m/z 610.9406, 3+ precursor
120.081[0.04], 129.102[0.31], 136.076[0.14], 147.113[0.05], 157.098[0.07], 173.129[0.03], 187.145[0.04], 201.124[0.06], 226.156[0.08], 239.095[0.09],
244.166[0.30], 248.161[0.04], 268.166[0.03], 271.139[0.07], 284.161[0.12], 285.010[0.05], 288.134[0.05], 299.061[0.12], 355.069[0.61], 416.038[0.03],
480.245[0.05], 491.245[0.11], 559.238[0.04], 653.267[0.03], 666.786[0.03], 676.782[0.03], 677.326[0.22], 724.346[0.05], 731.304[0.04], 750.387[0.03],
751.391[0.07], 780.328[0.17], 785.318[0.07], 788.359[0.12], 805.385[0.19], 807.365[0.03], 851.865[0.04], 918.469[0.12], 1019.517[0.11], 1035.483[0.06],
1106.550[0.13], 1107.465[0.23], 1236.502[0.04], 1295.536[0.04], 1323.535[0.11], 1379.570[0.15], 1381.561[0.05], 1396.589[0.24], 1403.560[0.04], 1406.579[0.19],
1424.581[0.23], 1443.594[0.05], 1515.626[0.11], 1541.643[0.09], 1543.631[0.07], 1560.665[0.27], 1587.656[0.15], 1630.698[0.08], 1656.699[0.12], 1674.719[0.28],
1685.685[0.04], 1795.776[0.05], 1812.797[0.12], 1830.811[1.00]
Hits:
1. GVNVETISPGDESTYPK with a calcium ion in place of two protons (+37.947 Da); the site is not settled 90%
Measured neutral mass: 1829.800 Da
Annotated peaks: {"129.102": "a2", "136.076": "imm Y", "147.113": "y1", "157.098": "b2", "226.156": "y2-18", "244.166": "y2", "271.139": "b3", "491.245": "y4-17", "666.786": "y12^2", "724.346": "y6", "731.304": "y13^2", "1107.465": "b11", "1236.502": "b12", "1295.536": "a13", "1323.535": "b13", "1396.589": "a14", "1406.579": "b14-18", "1424.581": "b14", "1443.594": "y13-18", "1543.631": "y14-17", "1560.665": "y14", "1587.656": "b15", "1656.699": "y15-18", "1674.719": "y15", "1830.811": "p"}

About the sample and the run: Organisms in this study: Spodoptera frugiperda and Trichoplusia ni. Sample details: strain: High Five; material: cells; extract: tryptic peptides, high pH reversed-phase prefractionated; method: MaxQuant Andromeda peak list, HCD FTMS. Digestion of the proteins employed trypsin. Fragment m/z values are singly charged equivalents where a charge could be assigned, and as recorded otherwise.